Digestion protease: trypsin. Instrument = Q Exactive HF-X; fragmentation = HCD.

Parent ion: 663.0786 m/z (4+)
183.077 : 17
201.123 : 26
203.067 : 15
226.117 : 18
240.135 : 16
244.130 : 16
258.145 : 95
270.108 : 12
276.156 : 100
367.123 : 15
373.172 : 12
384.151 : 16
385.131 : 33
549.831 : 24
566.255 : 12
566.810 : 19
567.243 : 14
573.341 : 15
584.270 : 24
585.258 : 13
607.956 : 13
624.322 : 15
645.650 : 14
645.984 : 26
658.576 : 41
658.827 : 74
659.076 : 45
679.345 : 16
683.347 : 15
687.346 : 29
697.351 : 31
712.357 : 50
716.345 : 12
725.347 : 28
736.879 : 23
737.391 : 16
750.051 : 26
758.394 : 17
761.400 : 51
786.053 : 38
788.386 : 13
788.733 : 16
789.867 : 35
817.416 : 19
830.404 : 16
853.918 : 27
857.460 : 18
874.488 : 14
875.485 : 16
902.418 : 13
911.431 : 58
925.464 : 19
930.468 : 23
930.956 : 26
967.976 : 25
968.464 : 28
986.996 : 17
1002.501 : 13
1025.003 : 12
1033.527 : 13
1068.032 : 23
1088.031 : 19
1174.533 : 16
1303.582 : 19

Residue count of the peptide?
Its length is 23 residues.

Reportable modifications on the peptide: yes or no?
No, there is none to report.

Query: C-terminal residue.
Lysine, written K.

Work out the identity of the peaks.
276.156 y2+, 258.145 y2-H2O+, 658.827 parent-NH3++++, 911.431 y15++, 712.357 y18+++, 659.076 parent-NH3++++ isotope, 658.576 parent-H2O++++, 789.867 y13++, 385.131 b4-NH3+, 697.351 b7-H2O+, 725.347 y12++, 853.918 y14++, 750.051 y19+++, 201.123 int LS, 645.984 y16+++ isotope, 967.976 y16++, 584.270 b6-H2O+, 1068.032 y18++, 925.464 b9-H2O+, 566.810 y9++, 183.077 b2-NH3+, 384.151 b4-H2O+, 244.130 int DK, 683.347 y17+++, 624.322 y10++, 203.067 int SD, 645.650 y16+++, 1033.527 y8+, 607.956 y15+++, 902.418 y15-H2O++, 788.386 y20+++, 585.258 b6-NH3+, 373.172 y3-H2O+, 270.108 b3-NH3+, 716.345 y12-H2O++

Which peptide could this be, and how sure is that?
QASDLSLIDKESDDVLERIMDEK
ID confidence: near certain, 99%

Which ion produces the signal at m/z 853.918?
The ion y14++ accounts for m/z 853.918: the last 14 residues (KESDDVLERIMDEK), charge 2+.

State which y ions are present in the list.
y2, y8, y9, y10, y12, y13, y14, y15, y16, y17, y18, y19 and y20.

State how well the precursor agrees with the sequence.
The deviation from the calculated m/z of 663.0785 is +0.1 ppm.